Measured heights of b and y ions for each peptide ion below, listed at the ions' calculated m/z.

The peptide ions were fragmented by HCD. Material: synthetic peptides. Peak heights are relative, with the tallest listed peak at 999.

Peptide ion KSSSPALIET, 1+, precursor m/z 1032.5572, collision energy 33
peak 216.134 41 <b2>
peak 249.108 36 <y2>
peak 303.166 35 <b3>
peak 362.192 72 <y3>
peak 390.198 168 <b4>
peak 475.276 41 <y4>
peak 487.251 47 <b5>
peak 558.288 354 <b6>
peak 643.366 999 <y6>
peak 671.372 963 <b7>
peak 730.398 52 <y7>
peak 784.456 822 <b8>
peak 817.430 17 <y8>
peak 913.499 394 <b9>

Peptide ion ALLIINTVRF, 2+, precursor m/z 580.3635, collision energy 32
peak 185.128 541 <b2>
peak 298.213 541 <b3>
peak 322.187 52 <y2>
peak 411.297 95 <b4>
peak 421.256 52 <y3>
peak 522.303 94 <y4>
peak 636.346 502 <y5>
peak 749.430 999 <y6>
peak 862.515 639 <y7>
peak 975.599 432 <y8>

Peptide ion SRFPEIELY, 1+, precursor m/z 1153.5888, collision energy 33
peak 182.081 40 <y1>
peak 244.140 538 <b2>
peak 295.165 101 <y2>
peak 391.209 460 <b3>
peak 424.208 102 <y3>
peak 537.292 43 <y4>
peak 617.304 666 <b5>
peak 763.387 235 <y6>
peak 859.431 999 <b7>
peak 910.456 119 <y7>
peak 972.515 471 <b8>
peak 1066.557 49 <y8>

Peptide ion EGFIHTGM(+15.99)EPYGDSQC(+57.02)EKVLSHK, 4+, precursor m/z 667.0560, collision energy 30
peak 147.113 83 <y1>
peak 187.071 49 <b2>
peak 284.172 44 <y2>
peak 371.204 49 <y3>
peak 484.288 62 <y4>
peak 509.719 39 <b9 2+>
peak 549.931 571 <y14 3+>
peak 583.356 40 <y5>
peak 608.311 153 <y10 2+>
peak 639.777 28 <b11 2+>
peak 665.825 130 <y11 2+>
peak 685.330 169 <b6>
peak 694.335 899 <y12 2+>
peak 711.451 38 <y6>
peak 775.867 492 <y13 2+>
peak 778.028 39 <y20 3+>
peak 824.393 999 <y14 2+>
peak 827.051 49 <y21 3+>
peak 888.915 47 <y15 2+>
peak 1018.430 111 <b9>

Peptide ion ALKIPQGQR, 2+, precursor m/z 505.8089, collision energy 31
peak 175.119 16 <y1>
peak 185.128 29 <b2>
peak 293.159 40 <y5 2+>
peak 313.223 73 <b3>
peak 349.701 10 <y6 2+>
peak 360.199 18 <y3>
peak 413.748 64 <y7 2+>
peak 426.307 240 <b4>
peak 470.290 11 <y8 2+>
peak 488.258 17 <y4>
peak 585.310 999 <y5>
peak 698.394 233 <y6>
peak 826.489 122 <y7>

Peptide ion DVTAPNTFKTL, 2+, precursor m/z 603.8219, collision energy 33
peak 132.102 121 <y1>
peak 215.103 999 <b2>
peak 233.150 269 <y2>
peak 316.150 584 <b3>
peak 361.245 320 <y3>
peak 387.187 63 <b4>
peak 410.732 802 <y7 2+>
peak 446.250 52 <y8 2+>
peak 484.240 6 <b5>
peak 496.774 5 <y9 2+>
peak 508.313 91 <y4>
peak 538.275 5 <b10 2+>
peak 598.283 4 <b6>
peak 609.361 87 <y5>
peak 699.331 8 <b7>
peak 723.404 70 <y6>
peak 820.456 597 <y7>
peak 846.399 7 <b8>
peak 891.493 119 <y8>
peak 992.541 184 <y9>
peak 1075.542 14 <b10>

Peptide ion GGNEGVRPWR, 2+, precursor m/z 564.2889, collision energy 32
peak 115.050 79 <b2>
peak 175.119 767 <y1>
peak 229.093 227 <b3>
peak 357.214 38 <y5 2+>
peak 358.136 121 <b4>
peak 361.198 42 <y2>
peak 385.725 999 <y6 2+>
peak 415.157 63 <b5>
peak 450.246 84 <y7 2+>
peak 458.251 888 <y3>
peak 507.267 80 <y8 2+>
peak 514.226 36 <b6>
peak 535.778 92 <y9 2+>
peak 614.352 46 <y4>
peak 670.327 404 <b7>
peak 767.379 20 <b8>
peak 770.442 21 <y6>
peak 899.485 18 <y7>
peak 953.459 361 <b9>

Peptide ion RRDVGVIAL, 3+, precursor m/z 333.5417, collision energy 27
peak 132.102 408 <y1>
peak 203.139 107 <y2>
peak 214.622 85 <b3 2+>
peak 264.156 8 <b4 2+>
peak 292.667 149 <b5 2+>
peak 313.210 5 <b2>
peak 342.201 716 <b6 2+>
peak 398.743 999 <b7 2+>
peak 428.236 13 <b3>
peak 434.262 524 <b8 2+>
peak 527.305 4 <b4>
peak 584.326 26 <b5>
peak 683.395 201 <b6>
peak 796.479 51 <b7>

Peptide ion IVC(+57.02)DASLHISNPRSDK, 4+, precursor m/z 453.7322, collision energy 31
peak 147.113 660 <y1>
peak 169.096 311 <y4 3+>
peak 213.160 354 <b2>
peak 301.666 75 <y5 2+>
peak 351.853 101 <y9 3+>
peak 402.204 148 <y7 2+>
peak 442.237 117 <y12 3+>
peak 458.746 159 <y8 2+>
peak 480.579 105 <y13 3+>
peak 505.260 79 <b9 2+>
peak 527.275 998 <y9 2+>
peak 533.923 299 <y14 3+>
peak 583.817 232 <y10 2+>
peak 602.326 374 <y5>
peak 627.333 505 <y11 2+>
peak 662.852 577 <y12 2+>
peak 716.369 186 <y6>
peak 720.365 862 <y13 2+>
peak 800.381 520 <y14 2+>
peak 803.401 999 <y7>
peak 916.485 715 <y8>

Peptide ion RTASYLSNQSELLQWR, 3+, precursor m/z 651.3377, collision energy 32
peak 175.119 999 <y1>
peak 245.132 366 <y3 2+>
peak 361.198 415 <y2>
peak 390.206 180 <b7 2+>
peak 416.225 117 <b4>
peak 447.227 114 <b8 2+>
peak 489.257 617 <y3>
peak 511.257 250 <b9 2+>
peak 554.773 158 <b10 2+>
peak 579.289 763 <b5>
peak 602.341 949 <y4>
peak 692.373 946 <b6>
peak 715.425 637 <y5>
peak 732.378 265 <b13 2+>
peak 779.405 515 <b7>
peak 796.407 175 <b14 2+>
peak 812.410 143 <y13 2+>
peak 844.468 581 <y6>
peak 889.447 162 <b15 2+>
peak 893.448 347 <b8>
peak 898.452 310 <y15 2+>
peak 931.500 741 <y7>
peak 1021.506 170 <b9>
peak 1059.558 175 <y8>
peak 1237.581 170 <b11>

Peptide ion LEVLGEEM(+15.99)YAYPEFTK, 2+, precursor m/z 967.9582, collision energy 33
peak 147.113 86 <y1>
peak 243.134 844 <b2>
peak 248.160 111 <y2>
peak 342.202 308 <b3>
peak 395.229 195 <y3>
peak 524.271 55 <y4>
peak 621.324 999 <y5>
peak 784.388 267 <y6>
peak 855.425 168 <y7>
peak 1018.488 108 <y8>
peak 1165.523 71 <y9>
peak 1294.566 60 <y10>
peak 1480.630 75 <y12>

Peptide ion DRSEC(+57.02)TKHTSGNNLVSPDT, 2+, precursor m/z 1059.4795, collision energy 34
peak 235.092 93 <y2>
peak 272.135 69 <b2>
peak 332.145 690 <y3>
peak 359.167 32 <b3>
peak 419.177 559 <y4>
peak 488.210 174 <b4>
peak 558.249 67 <b9 2+>
peak 601.765 49 <b10 2+>
peak 648.241 100 <b5>
peak 687.297 167 <b12 2+>
peak 744.318 605 <b13 2+>
peak 749.288 128 <b6>
peak 800.860 999 <b14 2+>
peak 850.394 919 <b15 2+>
peak 877.383 578 <b7>
peak 880.399 60 <y16 2+>
peak 893.910 639 <b16 2+>
peak 999.950 143 <b18 2+>
peak 1014.442 254 <b8>
peak 1115.490 48 <b9>
peak 1241.576 72 <y12>